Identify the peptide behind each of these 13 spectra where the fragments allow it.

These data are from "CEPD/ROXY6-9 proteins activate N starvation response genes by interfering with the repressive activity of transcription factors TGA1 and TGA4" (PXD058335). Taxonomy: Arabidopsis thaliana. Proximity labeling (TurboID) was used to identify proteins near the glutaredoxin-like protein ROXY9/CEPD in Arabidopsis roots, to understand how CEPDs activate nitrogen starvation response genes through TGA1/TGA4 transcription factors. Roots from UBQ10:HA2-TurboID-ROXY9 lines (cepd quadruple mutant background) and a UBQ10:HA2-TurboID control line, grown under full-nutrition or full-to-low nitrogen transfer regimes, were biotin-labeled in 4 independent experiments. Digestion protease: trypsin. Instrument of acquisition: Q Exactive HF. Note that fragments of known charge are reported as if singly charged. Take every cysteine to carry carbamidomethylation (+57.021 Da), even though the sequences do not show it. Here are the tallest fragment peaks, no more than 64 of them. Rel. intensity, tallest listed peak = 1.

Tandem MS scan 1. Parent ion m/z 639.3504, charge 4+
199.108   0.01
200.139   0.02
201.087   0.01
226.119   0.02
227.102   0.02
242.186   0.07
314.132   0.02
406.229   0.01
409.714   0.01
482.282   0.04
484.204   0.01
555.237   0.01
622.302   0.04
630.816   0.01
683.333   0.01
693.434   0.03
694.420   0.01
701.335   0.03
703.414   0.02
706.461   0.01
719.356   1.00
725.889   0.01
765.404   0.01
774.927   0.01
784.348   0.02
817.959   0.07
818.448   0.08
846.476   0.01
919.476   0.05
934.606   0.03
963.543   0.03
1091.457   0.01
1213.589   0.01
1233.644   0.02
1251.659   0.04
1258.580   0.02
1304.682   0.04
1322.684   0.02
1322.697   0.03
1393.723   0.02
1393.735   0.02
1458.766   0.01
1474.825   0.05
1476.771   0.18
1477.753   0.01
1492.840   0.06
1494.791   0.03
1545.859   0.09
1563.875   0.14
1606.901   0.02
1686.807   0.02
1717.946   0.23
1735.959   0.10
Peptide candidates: not identified

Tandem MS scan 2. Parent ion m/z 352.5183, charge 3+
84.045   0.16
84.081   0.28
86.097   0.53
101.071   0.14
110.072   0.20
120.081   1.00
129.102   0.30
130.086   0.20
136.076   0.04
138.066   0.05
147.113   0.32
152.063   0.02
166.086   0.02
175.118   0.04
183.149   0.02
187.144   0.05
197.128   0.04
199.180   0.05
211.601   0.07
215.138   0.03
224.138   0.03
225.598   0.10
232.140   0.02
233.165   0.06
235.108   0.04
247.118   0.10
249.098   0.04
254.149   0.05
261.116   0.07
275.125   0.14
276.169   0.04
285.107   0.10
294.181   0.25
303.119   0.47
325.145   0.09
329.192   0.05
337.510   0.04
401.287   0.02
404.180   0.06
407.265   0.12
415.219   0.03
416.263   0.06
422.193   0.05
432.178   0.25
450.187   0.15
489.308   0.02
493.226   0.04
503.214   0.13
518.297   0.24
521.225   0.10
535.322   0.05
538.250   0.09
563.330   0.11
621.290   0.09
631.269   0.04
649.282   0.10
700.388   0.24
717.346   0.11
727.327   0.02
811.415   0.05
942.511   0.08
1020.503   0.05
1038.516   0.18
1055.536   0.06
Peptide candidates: no confident match

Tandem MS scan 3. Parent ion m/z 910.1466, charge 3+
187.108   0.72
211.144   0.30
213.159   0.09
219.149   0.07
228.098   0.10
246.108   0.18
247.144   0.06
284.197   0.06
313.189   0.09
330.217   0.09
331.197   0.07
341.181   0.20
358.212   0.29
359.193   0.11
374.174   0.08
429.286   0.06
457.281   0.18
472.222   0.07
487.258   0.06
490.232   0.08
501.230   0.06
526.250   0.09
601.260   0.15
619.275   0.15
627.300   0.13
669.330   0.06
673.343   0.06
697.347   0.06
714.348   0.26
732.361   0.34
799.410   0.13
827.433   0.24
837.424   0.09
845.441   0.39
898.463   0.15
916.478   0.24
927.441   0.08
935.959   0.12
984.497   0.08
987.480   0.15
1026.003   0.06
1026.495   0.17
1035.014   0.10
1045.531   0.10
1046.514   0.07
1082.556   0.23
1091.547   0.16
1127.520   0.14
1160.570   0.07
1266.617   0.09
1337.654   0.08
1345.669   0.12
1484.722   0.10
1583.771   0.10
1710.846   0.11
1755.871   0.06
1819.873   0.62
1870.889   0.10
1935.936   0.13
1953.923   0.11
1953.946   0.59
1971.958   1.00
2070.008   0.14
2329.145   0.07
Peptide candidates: unidentified

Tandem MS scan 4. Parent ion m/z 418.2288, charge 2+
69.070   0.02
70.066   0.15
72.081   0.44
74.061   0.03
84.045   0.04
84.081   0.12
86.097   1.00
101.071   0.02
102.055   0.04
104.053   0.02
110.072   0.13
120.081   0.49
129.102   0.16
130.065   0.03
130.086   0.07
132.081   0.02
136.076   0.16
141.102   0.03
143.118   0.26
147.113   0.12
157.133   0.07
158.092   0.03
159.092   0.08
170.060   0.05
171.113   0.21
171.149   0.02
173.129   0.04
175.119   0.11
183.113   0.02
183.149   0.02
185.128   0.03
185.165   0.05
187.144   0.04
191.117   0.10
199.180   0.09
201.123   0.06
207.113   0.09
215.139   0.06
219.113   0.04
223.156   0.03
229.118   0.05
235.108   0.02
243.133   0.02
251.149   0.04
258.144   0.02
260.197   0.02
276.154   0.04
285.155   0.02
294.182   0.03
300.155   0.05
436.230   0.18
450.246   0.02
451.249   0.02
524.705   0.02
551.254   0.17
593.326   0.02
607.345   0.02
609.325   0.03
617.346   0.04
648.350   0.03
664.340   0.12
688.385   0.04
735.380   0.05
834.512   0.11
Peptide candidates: none found

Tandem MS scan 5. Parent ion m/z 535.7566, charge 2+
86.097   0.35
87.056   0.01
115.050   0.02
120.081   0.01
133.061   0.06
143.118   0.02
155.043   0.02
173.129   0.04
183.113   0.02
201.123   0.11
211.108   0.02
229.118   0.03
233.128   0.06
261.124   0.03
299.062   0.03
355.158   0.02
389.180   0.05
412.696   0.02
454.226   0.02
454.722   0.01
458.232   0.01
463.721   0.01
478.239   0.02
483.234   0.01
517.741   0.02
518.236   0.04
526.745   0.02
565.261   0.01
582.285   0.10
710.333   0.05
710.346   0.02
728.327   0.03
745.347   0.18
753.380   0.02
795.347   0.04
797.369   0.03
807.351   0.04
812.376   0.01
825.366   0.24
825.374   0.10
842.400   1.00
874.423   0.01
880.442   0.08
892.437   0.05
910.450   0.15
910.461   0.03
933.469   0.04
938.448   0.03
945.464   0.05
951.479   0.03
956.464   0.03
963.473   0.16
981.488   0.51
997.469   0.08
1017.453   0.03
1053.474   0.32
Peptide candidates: not identified

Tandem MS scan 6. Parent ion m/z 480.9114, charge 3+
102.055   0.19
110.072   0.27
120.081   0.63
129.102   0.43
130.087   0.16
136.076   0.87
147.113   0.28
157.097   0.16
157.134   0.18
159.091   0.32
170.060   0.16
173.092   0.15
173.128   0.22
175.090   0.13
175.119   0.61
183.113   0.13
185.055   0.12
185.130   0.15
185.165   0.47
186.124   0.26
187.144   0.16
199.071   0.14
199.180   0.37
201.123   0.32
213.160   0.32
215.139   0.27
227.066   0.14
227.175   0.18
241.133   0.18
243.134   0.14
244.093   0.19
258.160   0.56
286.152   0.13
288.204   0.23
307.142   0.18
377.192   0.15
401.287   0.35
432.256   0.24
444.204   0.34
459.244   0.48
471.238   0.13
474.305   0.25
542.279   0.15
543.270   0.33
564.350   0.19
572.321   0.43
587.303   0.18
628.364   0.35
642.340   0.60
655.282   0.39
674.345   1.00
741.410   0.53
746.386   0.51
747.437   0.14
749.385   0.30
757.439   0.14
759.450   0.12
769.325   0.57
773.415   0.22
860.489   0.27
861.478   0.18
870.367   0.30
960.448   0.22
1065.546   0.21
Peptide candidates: {"EDIENVVVVHCK": "almost certain, 99%"}
Explained intensity: 20%
Annotation:
| m/z | ion |
|---|---|
| 147.113 | y(1) |
| 307.142 | y(2) |
| 444.204 | y(3) |
| 543.270 | y(4) |
| 642.340 | y(5) |
| 741.410 | y(6) |
| 542.279 | y(9)++ |
| 129.102 | y(1)-H2O |
| 130.087 | y(1)-NH3 |
| 1065.546 | y(9)-H2O |
| 227.066 | b(2)-H2O |
| 102.055 | a(1) |
| 110.072 | immonium H |

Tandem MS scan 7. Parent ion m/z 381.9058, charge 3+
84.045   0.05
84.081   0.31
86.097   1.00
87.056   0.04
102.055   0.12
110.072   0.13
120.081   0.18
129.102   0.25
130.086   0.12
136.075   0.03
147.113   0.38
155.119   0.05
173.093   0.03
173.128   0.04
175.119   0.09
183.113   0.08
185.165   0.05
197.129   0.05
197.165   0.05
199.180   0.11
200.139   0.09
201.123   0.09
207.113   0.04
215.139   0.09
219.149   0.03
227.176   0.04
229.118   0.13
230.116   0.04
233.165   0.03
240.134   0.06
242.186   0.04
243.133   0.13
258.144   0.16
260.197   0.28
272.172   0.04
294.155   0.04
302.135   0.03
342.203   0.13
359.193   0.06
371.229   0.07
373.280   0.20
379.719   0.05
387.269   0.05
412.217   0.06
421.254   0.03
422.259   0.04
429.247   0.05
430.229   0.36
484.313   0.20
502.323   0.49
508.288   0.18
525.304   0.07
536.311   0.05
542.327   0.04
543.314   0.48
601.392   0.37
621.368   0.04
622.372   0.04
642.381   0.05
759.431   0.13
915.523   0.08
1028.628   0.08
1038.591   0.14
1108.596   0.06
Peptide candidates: unassigned

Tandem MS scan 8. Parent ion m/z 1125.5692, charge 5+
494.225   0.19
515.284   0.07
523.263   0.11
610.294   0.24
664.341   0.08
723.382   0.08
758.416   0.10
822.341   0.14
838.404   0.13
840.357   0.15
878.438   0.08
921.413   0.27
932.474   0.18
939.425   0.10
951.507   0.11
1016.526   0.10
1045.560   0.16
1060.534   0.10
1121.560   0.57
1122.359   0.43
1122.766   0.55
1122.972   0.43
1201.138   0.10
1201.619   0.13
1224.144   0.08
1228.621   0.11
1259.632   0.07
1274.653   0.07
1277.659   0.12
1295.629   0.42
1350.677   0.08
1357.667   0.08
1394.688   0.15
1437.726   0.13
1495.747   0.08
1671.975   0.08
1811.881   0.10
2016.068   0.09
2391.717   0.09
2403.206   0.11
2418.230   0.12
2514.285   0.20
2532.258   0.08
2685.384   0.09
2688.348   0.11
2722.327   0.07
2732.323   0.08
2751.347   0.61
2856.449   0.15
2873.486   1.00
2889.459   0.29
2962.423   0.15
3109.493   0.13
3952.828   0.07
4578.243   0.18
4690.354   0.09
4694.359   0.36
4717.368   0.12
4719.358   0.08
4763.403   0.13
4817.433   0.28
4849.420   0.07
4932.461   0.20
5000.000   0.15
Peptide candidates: unknown

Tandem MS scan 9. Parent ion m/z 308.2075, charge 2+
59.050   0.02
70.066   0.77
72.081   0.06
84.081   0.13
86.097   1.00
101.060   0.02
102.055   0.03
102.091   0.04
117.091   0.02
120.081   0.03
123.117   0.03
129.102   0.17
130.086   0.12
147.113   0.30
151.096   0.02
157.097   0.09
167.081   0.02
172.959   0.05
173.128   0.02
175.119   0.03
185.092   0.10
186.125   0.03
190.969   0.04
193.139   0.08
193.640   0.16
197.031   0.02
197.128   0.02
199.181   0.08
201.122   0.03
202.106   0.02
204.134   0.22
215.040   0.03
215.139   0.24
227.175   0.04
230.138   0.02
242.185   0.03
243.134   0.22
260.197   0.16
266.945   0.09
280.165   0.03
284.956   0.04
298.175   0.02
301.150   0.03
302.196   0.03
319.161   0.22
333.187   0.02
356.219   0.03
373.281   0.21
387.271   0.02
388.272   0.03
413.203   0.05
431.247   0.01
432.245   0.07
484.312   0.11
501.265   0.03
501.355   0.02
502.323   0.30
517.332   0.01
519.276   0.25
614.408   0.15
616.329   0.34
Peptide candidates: not identified

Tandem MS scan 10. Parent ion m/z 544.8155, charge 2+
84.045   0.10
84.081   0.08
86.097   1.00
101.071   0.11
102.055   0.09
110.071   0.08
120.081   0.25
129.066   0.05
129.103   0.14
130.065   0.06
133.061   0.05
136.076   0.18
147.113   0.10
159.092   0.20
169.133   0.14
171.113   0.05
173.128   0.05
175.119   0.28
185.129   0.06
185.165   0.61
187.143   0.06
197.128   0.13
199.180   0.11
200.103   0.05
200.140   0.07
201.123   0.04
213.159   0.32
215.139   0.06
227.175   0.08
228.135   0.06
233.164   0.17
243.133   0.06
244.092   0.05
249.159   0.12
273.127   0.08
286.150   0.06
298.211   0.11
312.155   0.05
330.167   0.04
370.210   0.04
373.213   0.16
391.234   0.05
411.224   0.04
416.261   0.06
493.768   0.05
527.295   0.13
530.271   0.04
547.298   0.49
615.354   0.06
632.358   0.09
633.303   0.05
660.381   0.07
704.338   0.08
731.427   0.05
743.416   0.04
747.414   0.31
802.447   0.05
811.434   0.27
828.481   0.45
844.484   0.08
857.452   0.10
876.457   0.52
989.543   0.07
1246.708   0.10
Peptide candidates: {"VLESLPFQR": "highly likely, 90%"}
Explained intensity: 53%
Annotation:
| m/z | ion |
|---|---|
| 175.119 | y(1) |
| 547.298 | y(4) |
| 660.381 | y(5) |
| 747.414 | y(6) |
| 876.457 | y(7) |
| 989.543 | y(8) |
| 213.159 | b(2) |
| 286.150 | y(2)-NH3 |
| 530.271 | y(4)-NH3 |
| 411.224 | b(4)-H2O |
| 185.165 | a(2) |
| 173.128 | internal SL-CO |
| 201.123 | internal SL |
| 215.139 | internal LE-CO |
| 243.133 | internal LE |
| 312.155 | internal LES-H2O |
| 330.167 | internal LES |
| 84.045 | immonium E-H2O |
| 86.097 | immonium L/I |
| 101.071 | immonium Q |
| 102.055 | immonium E |
| 120.081 | immonium F |

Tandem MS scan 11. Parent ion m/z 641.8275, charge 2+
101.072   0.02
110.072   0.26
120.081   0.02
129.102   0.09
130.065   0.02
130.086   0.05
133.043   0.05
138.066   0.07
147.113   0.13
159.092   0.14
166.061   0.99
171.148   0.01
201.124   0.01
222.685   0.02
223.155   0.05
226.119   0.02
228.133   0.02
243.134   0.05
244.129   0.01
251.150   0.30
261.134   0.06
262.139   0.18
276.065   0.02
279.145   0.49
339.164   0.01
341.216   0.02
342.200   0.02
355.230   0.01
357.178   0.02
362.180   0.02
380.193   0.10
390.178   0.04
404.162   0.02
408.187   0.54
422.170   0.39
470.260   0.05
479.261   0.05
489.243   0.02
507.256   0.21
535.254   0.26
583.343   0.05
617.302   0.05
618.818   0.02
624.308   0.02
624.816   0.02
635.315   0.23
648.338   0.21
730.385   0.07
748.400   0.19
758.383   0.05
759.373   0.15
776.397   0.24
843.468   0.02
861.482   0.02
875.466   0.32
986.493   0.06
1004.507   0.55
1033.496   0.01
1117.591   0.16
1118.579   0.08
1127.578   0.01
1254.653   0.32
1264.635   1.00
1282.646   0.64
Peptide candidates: unassigned

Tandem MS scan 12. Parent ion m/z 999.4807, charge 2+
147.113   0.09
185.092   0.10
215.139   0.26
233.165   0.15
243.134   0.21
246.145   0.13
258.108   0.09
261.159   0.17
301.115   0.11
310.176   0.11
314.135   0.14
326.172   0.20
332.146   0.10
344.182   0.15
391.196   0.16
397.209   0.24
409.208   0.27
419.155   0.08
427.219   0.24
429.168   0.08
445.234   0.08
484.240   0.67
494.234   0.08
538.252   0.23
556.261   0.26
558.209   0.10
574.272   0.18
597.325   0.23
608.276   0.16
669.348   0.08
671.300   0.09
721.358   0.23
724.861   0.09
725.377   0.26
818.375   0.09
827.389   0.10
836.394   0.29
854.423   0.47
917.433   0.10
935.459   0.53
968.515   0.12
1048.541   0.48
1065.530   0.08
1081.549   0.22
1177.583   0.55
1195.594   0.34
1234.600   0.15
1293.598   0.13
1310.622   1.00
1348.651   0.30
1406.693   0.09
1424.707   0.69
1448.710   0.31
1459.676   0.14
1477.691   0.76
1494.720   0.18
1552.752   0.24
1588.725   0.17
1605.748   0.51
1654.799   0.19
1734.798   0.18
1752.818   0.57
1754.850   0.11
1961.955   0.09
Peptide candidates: none found

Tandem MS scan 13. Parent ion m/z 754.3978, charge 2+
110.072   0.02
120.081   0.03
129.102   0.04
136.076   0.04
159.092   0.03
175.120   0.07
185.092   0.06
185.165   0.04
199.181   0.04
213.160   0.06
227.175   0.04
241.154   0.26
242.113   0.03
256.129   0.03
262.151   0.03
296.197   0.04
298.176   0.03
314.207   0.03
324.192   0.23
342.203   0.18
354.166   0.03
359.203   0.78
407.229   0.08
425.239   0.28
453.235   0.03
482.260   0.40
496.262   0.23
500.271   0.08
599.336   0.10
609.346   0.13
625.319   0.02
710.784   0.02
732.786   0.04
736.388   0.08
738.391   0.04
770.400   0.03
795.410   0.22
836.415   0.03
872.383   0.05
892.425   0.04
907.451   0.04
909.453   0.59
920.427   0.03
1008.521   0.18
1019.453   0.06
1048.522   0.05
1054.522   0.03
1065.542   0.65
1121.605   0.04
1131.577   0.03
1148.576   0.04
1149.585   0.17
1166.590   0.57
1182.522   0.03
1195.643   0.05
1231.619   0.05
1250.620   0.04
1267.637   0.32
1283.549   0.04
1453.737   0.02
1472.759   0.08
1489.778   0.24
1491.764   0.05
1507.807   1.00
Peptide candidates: unknown